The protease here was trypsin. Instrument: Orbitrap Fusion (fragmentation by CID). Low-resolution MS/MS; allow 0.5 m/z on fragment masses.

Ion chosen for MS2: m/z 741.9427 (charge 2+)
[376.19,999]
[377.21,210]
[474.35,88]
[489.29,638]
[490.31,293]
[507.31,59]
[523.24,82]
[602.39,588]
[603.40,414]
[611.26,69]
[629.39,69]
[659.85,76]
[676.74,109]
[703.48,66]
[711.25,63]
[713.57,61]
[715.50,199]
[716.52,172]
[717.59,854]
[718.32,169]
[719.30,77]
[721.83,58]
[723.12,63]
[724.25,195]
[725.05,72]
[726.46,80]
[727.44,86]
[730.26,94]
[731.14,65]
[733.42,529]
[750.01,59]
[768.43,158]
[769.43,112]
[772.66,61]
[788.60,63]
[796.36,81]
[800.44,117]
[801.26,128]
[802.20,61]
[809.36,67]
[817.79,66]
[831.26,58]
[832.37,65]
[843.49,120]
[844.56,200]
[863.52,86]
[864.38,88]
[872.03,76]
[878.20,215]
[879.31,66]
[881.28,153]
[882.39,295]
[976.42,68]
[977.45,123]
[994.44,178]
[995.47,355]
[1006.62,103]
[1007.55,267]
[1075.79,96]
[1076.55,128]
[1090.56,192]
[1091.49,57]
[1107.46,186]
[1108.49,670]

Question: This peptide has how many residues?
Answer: A total of 10 residues.

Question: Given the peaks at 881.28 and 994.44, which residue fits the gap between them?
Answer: Gap 113.16: leucine or isoleucine (L/I), residue mass 113.08.

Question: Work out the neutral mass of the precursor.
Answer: 1481.871 Da, which is the difference m/z − 1.00728 multiplied by 2.

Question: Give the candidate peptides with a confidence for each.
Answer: FDTIYQILLK[+229.1629]
Assignment confidence: 99%

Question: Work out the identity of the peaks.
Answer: y1 = 376.19, y2 = 489.29, y3 = 602.39, y4 = 715.50, y5 = 843.49, y6 = 1006.62, b6 = 768.43, b7 = 881.28, b8 = 994.44, b9 = 1107.46, b7-NH3 = 864.38, b8-H2O = 976.42, b8-NH3 = 977.45, b9-NH3 = 1090.56, y1 iso1 = 377.21, b9-NH3 iso1 = 1091.49

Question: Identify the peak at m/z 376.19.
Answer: The peak at m/z 376.19 is the ion y1, which here means the last residue (K), charge 1+.

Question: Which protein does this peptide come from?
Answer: E3 ubiquitin/ISG15 ligase TRIM25 (TRIM25, Q14258), residues 274 to 283.

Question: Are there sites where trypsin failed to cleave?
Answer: Missed cleavages: none.

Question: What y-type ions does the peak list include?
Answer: y1, y2, y3, y4, y5 and y6.